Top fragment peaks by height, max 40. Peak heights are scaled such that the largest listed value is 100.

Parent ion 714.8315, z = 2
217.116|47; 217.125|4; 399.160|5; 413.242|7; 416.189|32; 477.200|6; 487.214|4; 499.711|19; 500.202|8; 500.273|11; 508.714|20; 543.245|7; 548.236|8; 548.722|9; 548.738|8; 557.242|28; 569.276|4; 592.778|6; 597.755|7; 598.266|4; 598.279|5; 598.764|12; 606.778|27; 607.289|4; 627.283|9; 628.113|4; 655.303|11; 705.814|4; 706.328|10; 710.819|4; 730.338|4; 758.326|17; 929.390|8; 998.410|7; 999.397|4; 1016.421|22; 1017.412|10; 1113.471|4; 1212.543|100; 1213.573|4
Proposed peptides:
* RSGDPNMGNSPVPT, 99%
Modifications: none
Error: +1.5 ppm
Explained intensity: 81%
Bonds covered: 8 of 13
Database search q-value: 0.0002
From protein: Bile salt-activated lipase (Cel, Q64285)
Location: 493-506
Protein's organism: Mus musculus
Order not fixed by the main ion series: R1-D4, P5-N6, G8-N9
Ions assigned: y2+ 217.116 | b4-NH3+ 399.160 | y4+ 413.242 | b4+ 416.189 | b10-H2O++ 499.711 | b10-NH3++ 500.202 | y5+ 500.273 | b10++ 508.714 | b11-H2O++ 548.236 | b11-NH3++ 548.722 | b11-H2O++ isotope 548.738 | b11++ 557.242 | b12-NH3++ 598.266 | b12++ 606.778 | b6+ 627.283 | b13++ 655.303 | b7+ 758.326 | b9+ 929.390 | b10-H2O+ 998.410 | b10-NH3+ 999.397 | b10+ 1016.421 | b11+ 1113.471 | b12+ 1212.543

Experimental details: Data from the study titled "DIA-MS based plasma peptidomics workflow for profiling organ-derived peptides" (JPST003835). The origin of the sample is Mus musculus. Experimental condition: material: pancreas; extract: endogenous peptide extract. No enzymatic digestion preceded the measurement of these peptides. Which instrument? timsTOF HT.